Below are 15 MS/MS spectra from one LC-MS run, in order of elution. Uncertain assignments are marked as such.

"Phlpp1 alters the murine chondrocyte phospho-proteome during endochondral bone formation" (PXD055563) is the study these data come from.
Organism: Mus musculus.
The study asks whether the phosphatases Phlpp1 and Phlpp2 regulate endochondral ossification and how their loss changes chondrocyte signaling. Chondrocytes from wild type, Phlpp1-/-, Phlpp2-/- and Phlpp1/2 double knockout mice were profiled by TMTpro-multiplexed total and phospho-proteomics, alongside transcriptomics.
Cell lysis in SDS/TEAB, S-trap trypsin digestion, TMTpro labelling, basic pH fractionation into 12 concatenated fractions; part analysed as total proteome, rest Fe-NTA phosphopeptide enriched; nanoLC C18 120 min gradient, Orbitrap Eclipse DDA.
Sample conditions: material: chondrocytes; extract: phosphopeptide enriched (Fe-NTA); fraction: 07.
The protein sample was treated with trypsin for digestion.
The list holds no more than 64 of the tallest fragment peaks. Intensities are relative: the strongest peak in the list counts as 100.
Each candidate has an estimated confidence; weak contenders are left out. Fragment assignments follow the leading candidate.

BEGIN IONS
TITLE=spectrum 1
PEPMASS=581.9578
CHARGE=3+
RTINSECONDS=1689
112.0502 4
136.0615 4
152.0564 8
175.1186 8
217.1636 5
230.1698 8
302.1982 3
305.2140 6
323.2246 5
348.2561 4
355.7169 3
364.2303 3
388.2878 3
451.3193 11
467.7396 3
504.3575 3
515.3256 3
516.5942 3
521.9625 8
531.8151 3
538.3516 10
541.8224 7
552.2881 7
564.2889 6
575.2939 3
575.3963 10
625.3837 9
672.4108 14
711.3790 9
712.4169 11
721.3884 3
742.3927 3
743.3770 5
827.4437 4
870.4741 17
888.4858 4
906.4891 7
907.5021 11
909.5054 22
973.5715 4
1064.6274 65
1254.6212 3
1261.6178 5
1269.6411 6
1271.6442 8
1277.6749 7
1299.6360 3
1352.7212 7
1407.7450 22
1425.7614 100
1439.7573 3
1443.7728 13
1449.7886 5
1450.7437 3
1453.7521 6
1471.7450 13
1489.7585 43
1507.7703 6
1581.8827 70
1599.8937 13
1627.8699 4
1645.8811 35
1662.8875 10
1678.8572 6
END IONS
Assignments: 302.1982 (b3(2+)) | 305.2140 (whole tag) | 451.3193 (y1) | 467.7396 (b6-98(2+)) | 504.3575 (a2) | 515.3256 (b2-17) | 538.3516 (y2) | 575.3963 (a3) | 625.3837 (y3) | 672.4108 (b4-98) | 712.4169 (y4) | 827.4437 (y5)
Likeliest peptide: (tmtpro)-RAAS(ph)M(ox)DSSSK(tmtpro)
Est. probability: 90%
Alternative assignments: none

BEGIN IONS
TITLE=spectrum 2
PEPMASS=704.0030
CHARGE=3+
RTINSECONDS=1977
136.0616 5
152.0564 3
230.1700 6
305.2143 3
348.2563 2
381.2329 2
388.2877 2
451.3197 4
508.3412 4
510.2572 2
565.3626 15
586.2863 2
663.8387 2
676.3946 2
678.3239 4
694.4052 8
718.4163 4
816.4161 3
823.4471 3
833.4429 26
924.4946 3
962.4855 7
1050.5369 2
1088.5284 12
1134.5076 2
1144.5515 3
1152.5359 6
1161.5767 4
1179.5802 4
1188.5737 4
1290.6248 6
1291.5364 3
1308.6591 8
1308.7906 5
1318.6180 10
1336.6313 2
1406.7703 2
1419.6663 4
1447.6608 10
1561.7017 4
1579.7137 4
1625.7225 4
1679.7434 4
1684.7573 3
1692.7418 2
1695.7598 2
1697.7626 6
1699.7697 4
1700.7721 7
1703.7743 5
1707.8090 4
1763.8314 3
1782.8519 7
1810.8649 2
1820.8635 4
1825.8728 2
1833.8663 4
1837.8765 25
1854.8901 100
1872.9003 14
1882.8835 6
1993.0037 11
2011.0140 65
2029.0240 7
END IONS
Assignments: 305.2143 (whole tag) | 451.3197 (y1) | 508.3412 (y2) | 510.2572 (b7(2+)) | 565.3626 (y3) | 676.3946 (y4-18) | 694.4052 (y4) | 718.4163 (b4) | 816.4161 (b5-17) | 823.4471 (y5) | 833.4429 (b5) | 924.4946 (y6) | 962.4855 (b6) | 1050.5369 (y8-98) | 1088.5284 (b8-98) | 1179.5802 (y9-98) | 1318.6180 (b10-98) | 1447.6608 (b11-98) | 1561.7017 (b13-98)
Likeliest peptide: (tmtpro)-GRAEDEGS(ph)TEEGGK(tmtpro)
Est. probability: 98%
Alternative assignments: none

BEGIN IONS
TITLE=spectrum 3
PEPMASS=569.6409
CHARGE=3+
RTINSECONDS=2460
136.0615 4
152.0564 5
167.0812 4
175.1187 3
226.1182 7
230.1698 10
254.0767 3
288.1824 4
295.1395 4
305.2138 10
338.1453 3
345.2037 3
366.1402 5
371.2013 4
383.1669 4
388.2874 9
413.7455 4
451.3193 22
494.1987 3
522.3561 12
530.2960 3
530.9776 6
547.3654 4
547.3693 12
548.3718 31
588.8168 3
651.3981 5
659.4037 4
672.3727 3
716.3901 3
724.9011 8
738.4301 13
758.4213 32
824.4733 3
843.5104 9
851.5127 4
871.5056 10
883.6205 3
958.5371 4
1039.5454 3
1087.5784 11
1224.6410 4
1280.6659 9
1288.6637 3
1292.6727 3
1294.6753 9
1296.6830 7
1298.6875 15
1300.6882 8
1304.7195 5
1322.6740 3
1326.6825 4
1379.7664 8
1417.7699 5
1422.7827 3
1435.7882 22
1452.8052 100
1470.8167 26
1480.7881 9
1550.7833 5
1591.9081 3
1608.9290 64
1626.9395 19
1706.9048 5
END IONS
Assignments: 288.1824 (b2(2+)) | 305.2138 (whole tag) | 345.2037 (b3(2+)) | 451.3193 (y1) | 522.3561 (y2) | 547.3654 (a2) | 651.3981 (y3) | 672.3727 (b3-17) | 738.4301 (y4) | 758.4213 (b4-98) | 851.5127 (y5) | 871.5056 (b5-98) | 958.5371 (b6-98) | 1087.5784 (b7-98) | 1706.9048 (parent)
Likeliest peptide: (tmtpro)-RNNS(ph)ISEAK(tmtpro)
Est. probability: 99%
Alternative assignments: none

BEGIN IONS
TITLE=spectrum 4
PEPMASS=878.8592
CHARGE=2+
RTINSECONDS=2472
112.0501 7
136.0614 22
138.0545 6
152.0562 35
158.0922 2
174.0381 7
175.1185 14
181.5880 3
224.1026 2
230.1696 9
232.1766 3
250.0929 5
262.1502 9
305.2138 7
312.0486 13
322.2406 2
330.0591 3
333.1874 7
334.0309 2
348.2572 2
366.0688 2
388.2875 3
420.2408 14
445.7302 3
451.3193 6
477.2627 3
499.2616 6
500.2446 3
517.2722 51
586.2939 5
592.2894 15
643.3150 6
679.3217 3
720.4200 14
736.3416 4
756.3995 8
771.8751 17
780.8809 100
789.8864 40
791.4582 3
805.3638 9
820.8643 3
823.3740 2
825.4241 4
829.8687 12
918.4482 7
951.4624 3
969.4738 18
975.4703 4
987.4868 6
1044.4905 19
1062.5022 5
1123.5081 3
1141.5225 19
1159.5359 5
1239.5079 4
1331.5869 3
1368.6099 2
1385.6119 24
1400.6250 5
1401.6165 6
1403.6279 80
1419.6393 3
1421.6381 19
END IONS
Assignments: 158.0922 (y1-17) | 175.1185 (y1) | 262.1502 (y2) | 305.2138 (whole tag) | 333.1874 (y3) | 420.2408 (b1) | 477.2627 (b2) | 499.2616 (y5-18) | 500.2446 (y5-17) | 517.2722 (y5) | 586.2939 (y6-98) | 592.2894 (b3) | 643.3150 (y7-98) | 679.3217 (b4) | 736.3416 (b5) | 756.3995 (y8-98) | 805.3638 (b6-98) | 829.8687 (parent-98(2+)) | 918.4482 (b7-98) | 975.4703 (b8-98)
Likeliest peptide: (tmtpro)-DGDSGS(ph)LGS(ph)PSASR
Est. probability: 95%
Alternative assignments: none

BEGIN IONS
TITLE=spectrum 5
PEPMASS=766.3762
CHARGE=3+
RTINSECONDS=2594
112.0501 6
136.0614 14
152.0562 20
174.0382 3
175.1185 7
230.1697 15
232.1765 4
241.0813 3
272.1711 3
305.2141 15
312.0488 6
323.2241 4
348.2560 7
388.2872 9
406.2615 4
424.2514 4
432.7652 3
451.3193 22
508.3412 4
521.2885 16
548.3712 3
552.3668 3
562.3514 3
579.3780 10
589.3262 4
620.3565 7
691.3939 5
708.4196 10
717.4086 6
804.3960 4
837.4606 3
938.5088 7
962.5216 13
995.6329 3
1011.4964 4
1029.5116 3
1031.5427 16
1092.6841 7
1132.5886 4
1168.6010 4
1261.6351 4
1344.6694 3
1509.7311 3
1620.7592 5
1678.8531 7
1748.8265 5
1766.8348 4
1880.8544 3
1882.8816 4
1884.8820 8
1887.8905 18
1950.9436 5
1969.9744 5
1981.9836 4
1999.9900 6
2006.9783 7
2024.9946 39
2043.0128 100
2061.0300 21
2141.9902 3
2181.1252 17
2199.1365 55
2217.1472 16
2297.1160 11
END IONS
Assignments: 305.2141 (whole tag) | 406.2615 (b1) | 424.2514 (b5(2+)) | 451.3193 (y1) | 521.2885 (b2) | 562.3514 (y2-17) | 579.3780 (y2) | 620.3565 (b3) | 691.3939 (b4) | 708.4196 (y3) | 837.4606 (y4) | 938.5088 (y5) | 962.5216 (b6) | 1031.5427 (b7-98) | 1132.5886 (b8-98) | 1168.6010 (y7) | 1261.6351 (b9-98) | 1620.7592 (b12-98) | 1678.8531 (y12-98) | 1748.8265 (b13-98) | 2297.1160 (parent)
Likeliest peptide: (tmtpro)-TDVARDS(ph)TETEEQK(tmtpro)
Est. probability: 98%
Alternative assignments: none

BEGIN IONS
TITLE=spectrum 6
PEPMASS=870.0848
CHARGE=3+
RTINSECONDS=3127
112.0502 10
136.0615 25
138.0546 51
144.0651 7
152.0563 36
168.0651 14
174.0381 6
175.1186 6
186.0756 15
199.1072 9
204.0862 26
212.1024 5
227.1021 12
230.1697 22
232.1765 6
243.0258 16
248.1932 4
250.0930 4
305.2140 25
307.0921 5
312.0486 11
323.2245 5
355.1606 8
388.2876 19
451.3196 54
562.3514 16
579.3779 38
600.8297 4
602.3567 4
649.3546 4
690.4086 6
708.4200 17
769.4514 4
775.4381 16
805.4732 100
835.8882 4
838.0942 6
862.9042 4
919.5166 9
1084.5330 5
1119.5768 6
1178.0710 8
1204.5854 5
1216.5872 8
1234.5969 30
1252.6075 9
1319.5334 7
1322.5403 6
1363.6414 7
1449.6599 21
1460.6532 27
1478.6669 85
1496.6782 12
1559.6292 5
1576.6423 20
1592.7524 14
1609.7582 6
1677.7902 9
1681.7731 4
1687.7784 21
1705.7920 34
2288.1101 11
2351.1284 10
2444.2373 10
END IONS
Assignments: 199.1072 (int(PE-28)) | 212.1024 (int(NP)) | 227.1021 (int(PE)) | 305.2140 (whole tag) | 355.1606 (int(PEQ)) | 451.3196 (y1) | 562.3514 (y2-17) | 579.3779 (y2) | 602.3567 (b3-17) | 690.4086 (y3-18) | 708.4200 (y3) | 775.4381 (b5-98) | 805.4732 (y4) | 919.5166 (y5) | 1119.5768 (b8-98) | 1234.5969 (b9-98) | 1363.6414 (b10-98) | 1478.6669 (b11-98) | 1559.6292 (b11-17) | 1576.6423 (b11) | 1705.7920 (b13-98)
Likeliest peptide: (tmtpro)-GRTSS(ph)TNEDEDLNPEQK(tmtpro)
Est. probability: 55%
Alternative assignments: (tmtpro)-GRTS(ph)STNEDEDLNPEQK(tmtpro) (25%); (tmtpro)-GRTSST(ph)NEDEDLNPEQK(tmtpro) (20%)

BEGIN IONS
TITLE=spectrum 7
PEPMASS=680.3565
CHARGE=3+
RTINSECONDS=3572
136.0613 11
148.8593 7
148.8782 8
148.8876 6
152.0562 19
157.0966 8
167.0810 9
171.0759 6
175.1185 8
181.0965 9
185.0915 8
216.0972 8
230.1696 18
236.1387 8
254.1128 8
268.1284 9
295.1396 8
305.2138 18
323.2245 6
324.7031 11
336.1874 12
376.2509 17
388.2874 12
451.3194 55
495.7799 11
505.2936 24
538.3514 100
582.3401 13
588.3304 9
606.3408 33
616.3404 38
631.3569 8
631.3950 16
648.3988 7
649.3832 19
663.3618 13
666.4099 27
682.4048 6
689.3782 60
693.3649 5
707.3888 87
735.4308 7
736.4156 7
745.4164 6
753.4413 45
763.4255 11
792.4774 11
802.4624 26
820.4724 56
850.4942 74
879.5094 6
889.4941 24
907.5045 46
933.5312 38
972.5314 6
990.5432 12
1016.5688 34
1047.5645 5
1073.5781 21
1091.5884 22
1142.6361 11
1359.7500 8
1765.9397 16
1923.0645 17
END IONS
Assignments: 157.0966 (int(PS-28)) | 167.0810 (int(PS-18)) | 185.0915 (int(PS)) | 216.0972 (int(SQ)) | 305.2138 (whole tag) | 324.7031 (y3-18(2+)) | 376.2509 (b1) | 451.3194 (y1) | 505.2936 (b2) | 538.3514 (y2) | 588.3304 (b3-18) | 606.3408 (b3) | 648.3988 (y3-18) | 649.3832 (y3-17) | 666.4099 (y3) | 689.3782 (b4-18) | 707.3888 (b4) | 735.4308 (y4-18) | 736.4156 (y4-17) | 753.4413 (y4) | 792.4774 (a5) | 802.4624 (b5-18) | 820.4724 (b5) | 850.4942 (y5) | 879.5094 (a6) | 889.4941 (b6-18) | 907.5045 (b6) | 933.5312 (y6-98) | 990.5432 (b7-18) | 1091.5884 (b8-98)
Likeliest peptide: (tmtpro)-AETTLSTT(ph)PSQSK(tmtpro)
Est. probability: 85%
Alternative assignments: (tmtpro)-AETTLST(ph)TPSQSK(tmtpro) (10%)

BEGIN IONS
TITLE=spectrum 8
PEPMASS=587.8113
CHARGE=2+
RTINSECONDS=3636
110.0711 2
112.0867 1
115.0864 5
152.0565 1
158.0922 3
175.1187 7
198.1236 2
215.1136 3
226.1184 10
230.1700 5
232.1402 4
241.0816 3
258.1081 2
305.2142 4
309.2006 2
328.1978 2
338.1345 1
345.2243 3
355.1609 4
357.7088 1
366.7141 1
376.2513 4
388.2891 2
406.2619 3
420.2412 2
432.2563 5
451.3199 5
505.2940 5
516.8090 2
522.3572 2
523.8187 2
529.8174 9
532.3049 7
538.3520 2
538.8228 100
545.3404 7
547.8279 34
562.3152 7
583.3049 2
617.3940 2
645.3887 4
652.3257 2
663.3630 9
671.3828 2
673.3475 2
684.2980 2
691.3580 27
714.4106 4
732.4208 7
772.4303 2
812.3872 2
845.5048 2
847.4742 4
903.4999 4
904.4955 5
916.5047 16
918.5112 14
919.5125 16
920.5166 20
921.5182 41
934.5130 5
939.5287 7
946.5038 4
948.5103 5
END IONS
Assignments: 112.0867 (imm. R-17) | 158.0922 (y1-17) | 175.1187 (y1) | 215.1136 (y2-17) | 232.1402 (y2) | 305.2142 (whole tag) | 328.1978 (y3-17) | 345.2243 (y3) | 406.2619 (b1) | 432.2563 (y4) | 532.3049 (b3-98) | 538.8228 (parent-98(2+)) | 545.3404 (y5) | 645.3887 (b4-98) | 671.3828 (y7-98) | 732.4208 (b5-98) | 812.3872 (b5-18) | 845.5048 (b6-98)
Likeliest peptide: (tmtpro)-TGS(ph)ISLGR
Est. probability: 98%
Alternative assignments: none

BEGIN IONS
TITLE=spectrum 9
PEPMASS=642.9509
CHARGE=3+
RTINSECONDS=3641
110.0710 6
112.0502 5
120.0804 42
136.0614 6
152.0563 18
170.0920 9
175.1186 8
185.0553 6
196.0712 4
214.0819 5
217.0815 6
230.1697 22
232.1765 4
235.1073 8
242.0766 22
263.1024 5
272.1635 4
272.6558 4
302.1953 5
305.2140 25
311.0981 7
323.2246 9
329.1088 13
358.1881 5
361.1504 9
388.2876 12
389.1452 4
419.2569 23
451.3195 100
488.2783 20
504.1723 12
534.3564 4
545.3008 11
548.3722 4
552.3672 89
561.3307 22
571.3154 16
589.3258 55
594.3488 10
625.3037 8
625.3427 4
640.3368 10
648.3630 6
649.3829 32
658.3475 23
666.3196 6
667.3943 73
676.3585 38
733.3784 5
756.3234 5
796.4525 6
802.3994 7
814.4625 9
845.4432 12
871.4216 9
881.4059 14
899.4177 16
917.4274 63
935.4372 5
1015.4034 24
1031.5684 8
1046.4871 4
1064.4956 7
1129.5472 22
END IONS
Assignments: 120.0804 (imm. F) | 217.0815 (int(DT)) | 235.1073 (int(DF-28)) | 263.1024 (int(DF)) | 305.2140 (whole tag) | 419.2569 (b1) | 451.3195 (y1) | 488.2783 (b2-98) | 534.3564 (y2-18) | 552.3672 (y2) | 589.3258 (b3-98) | 649.3829 (y3-18) | 667.3943 (y3) | 676.3585 (b4-98) | 733.3784 (b5-98) | 756.3234 (b4-18) | 796.4525 (y4-18) | 814.4625 (y4) | 1015.4034 (b7-98)
Likeliest peptide: (tmtpro)-NS(ph)TSGS(ph)DFDTK(tmtpro)
Est. probability: 85%
Alternative assignments: (tmtpro)-NST(ph)SGS(ph)DFDTK(tmtpro) (10%)

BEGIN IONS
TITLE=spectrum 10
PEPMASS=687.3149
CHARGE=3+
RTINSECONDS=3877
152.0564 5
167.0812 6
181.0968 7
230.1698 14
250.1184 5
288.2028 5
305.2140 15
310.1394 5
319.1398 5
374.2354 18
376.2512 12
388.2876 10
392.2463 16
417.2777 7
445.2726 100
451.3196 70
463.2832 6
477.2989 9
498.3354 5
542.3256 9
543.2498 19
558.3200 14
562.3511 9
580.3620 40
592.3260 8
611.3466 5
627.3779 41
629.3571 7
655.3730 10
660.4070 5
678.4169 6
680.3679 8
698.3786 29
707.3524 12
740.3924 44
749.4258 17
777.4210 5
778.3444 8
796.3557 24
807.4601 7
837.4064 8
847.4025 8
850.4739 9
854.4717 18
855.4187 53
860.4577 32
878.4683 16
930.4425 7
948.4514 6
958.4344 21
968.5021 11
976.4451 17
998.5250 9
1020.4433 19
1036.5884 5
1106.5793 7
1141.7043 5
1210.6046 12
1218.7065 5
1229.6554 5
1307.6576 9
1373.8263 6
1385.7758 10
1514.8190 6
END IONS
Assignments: 305.2140 (whole tag) | 445.2726 (b2-98) | 451.3196 (y1) | 542.3256 (b3-98) | 543.2498 (b2) | 562.3511 (y2-18) | 580.3620 (y2) | 629.3571 (b4-98) | 740.3924 (y3) | 796.3557 (b5-98) | 837.4064 (y4-18) | 855.4187 (y4) | 968.5021 (y5)
Likeliest peptide: (tmtpro)-S(ph)APSS(ph)PTLDC(cam)EK(tmtpro)
Est. probability: 70%
Alternative assignments: (tmtpro)-SAPS(ph)S(ph)PTLDC(cam)EK(tmtpro) (30%)

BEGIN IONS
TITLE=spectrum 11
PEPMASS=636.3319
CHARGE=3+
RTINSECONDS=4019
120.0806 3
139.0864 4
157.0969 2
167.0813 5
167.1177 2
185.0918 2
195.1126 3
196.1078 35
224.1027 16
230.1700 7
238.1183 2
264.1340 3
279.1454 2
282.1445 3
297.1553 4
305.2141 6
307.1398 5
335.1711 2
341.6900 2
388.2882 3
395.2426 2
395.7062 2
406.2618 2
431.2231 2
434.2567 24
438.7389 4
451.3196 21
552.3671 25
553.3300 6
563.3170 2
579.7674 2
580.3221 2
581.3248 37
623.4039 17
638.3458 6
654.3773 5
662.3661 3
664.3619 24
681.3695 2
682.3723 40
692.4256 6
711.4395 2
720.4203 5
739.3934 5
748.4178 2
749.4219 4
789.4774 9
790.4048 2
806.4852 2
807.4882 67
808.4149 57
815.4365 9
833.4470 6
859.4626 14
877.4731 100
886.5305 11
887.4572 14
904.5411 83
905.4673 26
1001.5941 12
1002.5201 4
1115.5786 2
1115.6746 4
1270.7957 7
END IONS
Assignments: 120.0806 (imm. F) | 157.0969 (int(PS-28)) | 167.0813 (int(PS-18)) | 167.1177 (int(PP-28)) | 185.0918 (int(PS)) | 195.1126 (int(PP)) | 264.1340 (int(PPS-18)) | 282.1445 (int(PPS)) | 305.2141 (whole tag) | 395.2426 (y5-18(2+)) | 406.2618 (a1) | 434.2567 (b1) | 451.3196 (y1) | 552.3671 (y2) | 553.3300 (a2) | 563.3170 (b2-18) | 581.3248 (b2) | 623.4039 (y3) | 654.3773 (a3) | 664.3619 (b3-18) | 682.3723 (b3) | 692.4256 (y4-18) | 739.3934 (b4) | 789.4774 (y5-18) | 807.4882 (y5) | 808.4149 (b5-98) | 886.5305 (y6-18) | 904.5411 (y6) | 905.4673 (b6-98) | 1001.5941 (y7) | 1002.5201 (b7-98)
Likeliest peptide: (tmtpro)-EFTGS(ph)PPPSATK(tmtpro)
Est. probability: 95%
Alternative assignments: none

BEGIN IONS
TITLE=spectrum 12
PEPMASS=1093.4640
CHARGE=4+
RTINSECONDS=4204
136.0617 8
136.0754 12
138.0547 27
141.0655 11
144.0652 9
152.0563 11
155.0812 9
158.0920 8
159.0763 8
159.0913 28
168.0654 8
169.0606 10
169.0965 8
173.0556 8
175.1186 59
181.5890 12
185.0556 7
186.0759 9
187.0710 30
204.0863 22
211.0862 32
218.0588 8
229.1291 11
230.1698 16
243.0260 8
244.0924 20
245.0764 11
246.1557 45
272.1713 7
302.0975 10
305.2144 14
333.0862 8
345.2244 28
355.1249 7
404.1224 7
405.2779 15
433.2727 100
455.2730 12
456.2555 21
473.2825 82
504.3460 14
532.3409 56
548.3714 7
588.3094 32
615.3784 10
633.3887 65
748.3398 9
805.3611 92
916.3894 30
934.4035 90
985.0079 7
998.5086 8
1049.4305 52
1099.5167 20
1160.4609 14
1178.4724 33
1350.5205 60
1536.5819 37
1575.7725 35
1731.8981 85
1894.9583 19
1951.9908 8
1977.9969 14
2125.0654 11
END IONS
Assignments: 136.0754 (imm. Y) | 155.0812 (int(PG)) | 158.0920 (y1-17) | 159.0763 (int(GE-28)) | 159.0913 (imm. W) | 169.0606 (int(GE-18)) | 169.0965 (int(PA)) | 173.0556 (int(GD)) | 175.1186 (y1) | 187.0710 (int(GE)) | 218.0588 (int(GC(cam))) | 229.1291 (y2-17) | 244.0924 (int(DQ)) | 245.0764 (int(DE)) | 246.1557 (y2) | 302.0975 (int(EGD)) | 305.2144 (whole tag) | 333.0862 (int(GC(cam)D)) | 345.2244 (y3) | 404.1224 (int(C(cam)DQ)) | 405.2779 (a1) | 433.2727 (b1) | 455.2730 (y4-18) | 456.2555 (y4-17) | 473.2825 (y4) | 504.3460 (a2) | 532.3409 (b2) | 588.3094 (y5) | 615.3784 (b3-18) | 633.3887 (b3) | 748.3398 (y6) | 805.3611 (y7) | 916.3894 (y8-18) | 934.4035 (y8) | 998.5086 (b16(2+)) | 1049.4305 (y9) | 1160.4609 (y10-18) | 1178.4724 (y10) | 1350.5205 (y12) | 1536.5819 (y14) | 1731.8981 (b14) | 1894.9583 (b15) | 1977.9969 (b16-18)
Likeliest peptide: (tmtpro)-QVTPGPATRPGYSDYTQGDS(ph)WGEGEGDEDEGC(cam)DQVAR
Est. probability: 75%
Alternative assignments: (tmtpro)-QVTPGPATRPGYSDYT(ph)QGDSWGEGEGDEDEGC(cam)DQVAR (20%)

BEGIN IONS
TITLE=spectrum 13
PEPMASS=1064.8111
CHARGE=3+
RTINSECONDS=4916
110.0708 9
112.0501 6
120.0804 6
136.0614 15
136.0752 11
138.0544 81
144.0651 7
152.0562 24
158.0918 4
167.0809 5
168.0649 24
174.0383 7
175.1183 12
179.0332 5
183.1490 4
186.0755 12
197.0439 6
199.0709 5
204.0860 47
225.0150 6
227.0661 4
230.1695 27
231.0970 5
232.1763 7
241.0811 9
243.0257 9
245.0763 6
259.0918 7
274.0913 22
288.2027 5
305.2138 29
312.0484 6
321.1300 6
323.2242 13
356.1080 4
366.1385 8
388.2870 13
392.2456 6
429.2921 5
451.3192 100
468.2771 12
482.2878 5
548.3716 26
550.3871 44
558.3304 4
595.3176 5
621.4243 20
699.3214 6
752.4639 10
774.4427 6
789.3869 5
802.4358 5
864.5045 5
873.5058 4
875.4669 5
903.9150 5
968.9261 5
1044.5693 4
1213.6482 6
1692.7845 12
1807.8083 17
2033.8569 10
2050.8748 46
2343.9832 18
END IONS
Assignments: 136.0752 (imm. Y) | 305.2138 (whole tag) | 451.3192 (y1) | 550.3871 (y2) | 558.3304 (b2-17) | 595.3176 (b8-98(2+)) | 621.4243 (y3) | 752.4639 (y4) | 875.4669 (b5-17) | 903.9150 (b13-98(2+)) | 1044.5693 (y6) | 2050.8748 (b15-98)
Likeliest peptide: (tmtpro)-NRPGYVS(ph)EEEEDDEDYEMAVK(tmtpro)
Est. probability: 90%
Alternative assignments: none

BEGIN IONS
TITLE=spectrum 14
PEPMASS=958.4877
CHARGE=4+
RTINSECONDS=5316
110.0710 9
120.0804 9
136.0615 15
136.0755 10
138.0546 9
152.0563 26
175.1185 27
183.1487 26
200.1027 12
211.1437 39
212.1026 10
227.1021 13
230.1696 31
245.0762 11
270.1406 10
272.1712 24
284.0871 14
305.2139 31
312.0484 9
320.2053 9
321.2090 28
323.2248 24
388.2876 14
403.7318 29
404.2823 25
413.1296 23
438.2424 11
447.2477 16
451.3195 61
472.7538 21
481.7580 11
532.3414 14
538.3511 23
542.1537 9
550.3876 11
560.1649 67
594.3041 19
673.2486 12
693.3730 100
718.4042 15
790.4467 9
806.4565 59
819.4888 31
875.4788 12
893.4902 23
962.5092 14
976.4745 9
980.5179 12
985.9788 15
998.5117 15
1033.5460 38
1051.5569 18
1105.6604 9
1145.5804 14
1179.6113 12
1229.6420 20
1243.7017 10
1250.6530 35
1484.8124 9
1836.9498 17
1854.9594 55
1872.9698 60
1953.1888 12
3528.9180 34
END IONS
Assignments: 175.1185 (y1) | 272.1712 (y2) | 305.2139 (whole tag) | 594.3041 (b3) | 693.3730 (b4) | 806.4565 (b5) | 875.4788 (b6-18) | 893.4902 (b6) | 962.5092 (b7-18) | 980.5179 (b7) | 985.9788 (y16(2+)) | 1033.5460 (b8-18) | 1051.5569 (b8) | 1105.6604 (y7) | 1179.6113 (b9) | 1250.6530 (b10) | 1872.9698 (y16-98)
Likeliest peptide: (tmtpro)-DSSVLSSAQAASEPLLPEGS(ph)GPSSSQTATK(tmtpro)PR
Est. probability: 30%
Alternative assignments: (tmtpro)-DSSVLSSAQAASEPLLPEGSGPSSS(ph)QTATK(tmtpro)PR (25%); (tmtpro)-DSSVLSSAQAASEPLLPEGSGPS(ph)SSQTATK(tmtpro)PR (20%); (tmtpro)-DSSVLSSAQAASEPLLPEGSGPSS(ph)SQTATK(tmtpro)PR (15%)

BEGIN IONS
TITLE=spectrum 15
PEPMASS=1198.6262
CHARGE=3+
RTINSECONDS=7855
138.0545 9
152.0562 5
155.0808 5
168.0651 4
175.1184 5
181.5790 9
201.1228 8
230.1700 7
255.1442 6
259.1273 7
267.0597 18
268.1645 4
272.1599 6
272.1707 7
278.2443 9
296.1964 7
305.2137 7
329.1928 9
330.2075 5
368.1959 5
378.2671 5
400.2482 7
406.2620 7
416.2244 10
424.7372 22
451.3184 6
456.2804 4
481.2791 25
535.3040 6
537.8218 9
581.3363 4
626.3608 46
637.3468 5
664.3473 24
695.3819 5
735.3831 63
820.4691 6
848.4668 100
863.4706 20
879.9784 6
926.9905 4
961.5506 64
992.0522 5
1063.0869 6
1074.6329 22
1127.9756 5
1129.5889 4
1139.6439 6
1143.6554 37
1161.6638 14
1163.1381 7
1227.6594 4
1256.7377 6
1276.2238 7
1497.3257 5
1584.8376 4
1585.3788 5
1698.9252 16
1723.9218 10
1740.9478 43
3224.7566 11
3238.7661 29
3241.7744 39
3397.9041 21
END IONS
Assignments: 155.0808 (int(PG)) | 175.1184 (y1) | 201.1228 (int(IS)) | 255.1442 (y2-17) | 268.1645 (int(PGL)) | 272.1599 (int(SLA)) | 272.1707 (y2) | 305.2137 (whole tag) | 329.1928 (y3) | 378.2671 (a1) | 406.2620 (b1) | 416.2244 (y4) | 535.3040 (b2) | 626.3608 (y6) | 664.3473 (b3) | 695.3819 (y7-98) | 735.3831 (b4) | 820.4691 (a5) | 848.4668 (b5) | 863.4706 (y9-98) | 961.5506 (b6) | 1074.6329 (b7) | 1143.6554 (b8-18) | 1161.6638 (b8) | 1256.7377 (b9-18)
Likeliest peptide: (tmtpro)-TEEAILISLAALQPGLTQVGS(ph)RPAS(ph)PLSGPR
Est. probability: 70%
Alternative assignments: (tmtpro)-TEEAILISLAALQPGLT(ph)QVGSRPAS(ph)PLSGPR (25%)